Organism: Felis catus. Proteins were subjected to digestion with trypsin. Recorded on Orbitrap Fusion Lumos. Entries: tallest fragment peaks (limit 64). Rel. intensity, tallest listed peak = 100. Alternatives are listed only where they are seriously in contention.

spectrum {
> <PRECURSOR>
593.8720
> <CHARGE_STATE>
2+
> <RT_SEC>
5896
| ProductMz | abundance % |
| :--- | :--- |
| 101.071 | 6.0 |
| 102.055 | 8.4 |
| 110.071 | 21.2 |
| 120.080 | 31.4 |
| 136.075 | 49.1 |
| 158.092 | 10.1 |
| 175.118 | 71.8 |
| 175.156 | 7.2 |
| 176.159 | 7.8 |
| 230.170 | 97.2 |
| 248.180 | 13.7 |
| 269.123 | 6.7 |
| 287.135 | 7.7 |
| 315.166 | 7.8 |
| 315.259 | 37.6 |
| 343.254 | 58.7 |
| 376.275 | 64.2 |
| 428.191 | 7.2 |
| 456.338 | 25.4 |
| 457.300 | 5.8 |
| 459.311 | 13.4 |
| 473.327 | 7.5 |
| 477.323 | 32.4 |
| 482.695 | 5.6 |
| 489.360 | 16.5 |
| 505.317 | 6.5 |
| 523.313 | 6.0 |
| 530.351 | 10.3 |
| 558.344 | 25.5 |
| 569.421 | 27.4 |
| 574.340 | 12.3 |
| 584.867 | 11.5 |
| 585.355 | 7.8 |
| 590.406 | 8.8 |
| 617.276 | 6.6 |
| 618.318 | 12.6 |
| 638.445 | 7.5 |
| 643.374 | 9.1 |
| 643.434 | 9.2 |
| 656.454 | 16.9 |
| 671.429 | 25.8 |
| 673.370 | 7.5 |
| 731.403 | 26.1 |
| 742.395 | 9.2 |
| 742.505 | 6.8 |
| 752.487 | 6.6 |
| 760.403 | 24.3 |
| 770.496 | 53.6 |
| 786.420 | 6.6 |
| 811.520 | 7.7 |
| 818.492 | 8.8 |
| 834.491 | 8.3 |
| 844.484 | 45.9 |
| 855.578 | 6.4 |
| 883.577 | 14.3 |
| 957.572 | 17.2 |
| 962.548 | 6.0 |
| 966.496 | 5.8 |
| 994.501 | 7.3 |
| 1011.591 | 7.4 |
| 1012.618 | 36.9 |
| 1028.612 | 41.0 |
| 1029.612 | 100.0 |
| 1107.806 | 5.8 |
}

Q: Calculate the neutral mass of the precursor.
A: 1185.729 Da, where the mass equals 2 times (m/z − 1.00728).

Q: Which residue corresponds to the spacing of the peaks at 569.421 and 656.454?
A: Peak-to-peak difference 87.033; matches serine (S), residue mass 87.032.

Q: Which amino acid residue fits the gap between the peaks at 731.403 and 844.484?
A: They sit 113.081 apart, and that matches leucine or isoleucine (L/I) (residue mass 113.084).

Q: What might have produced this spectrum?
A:
* [TMT6plex]-IILSNLER	0.99

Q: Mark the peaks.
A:
102.055 E immonium
158.092 y1-NH3
175.118 y1
230.170 whole tag
287.135 y2-NH3
315.166 internal LSN
315.259 a1
343.254 b1
456.338 b2
569.421 b3
584.867 precursor-H2O(2+)
585.355 precursor-NH3(2+)
618.318 y5
638.445 b4-H2O
656.454 b4
731.403 y6
742.505 a5
752.487 b5-H2O
770.496 b5
844.484 y7
883.577 b6
1012.618 b7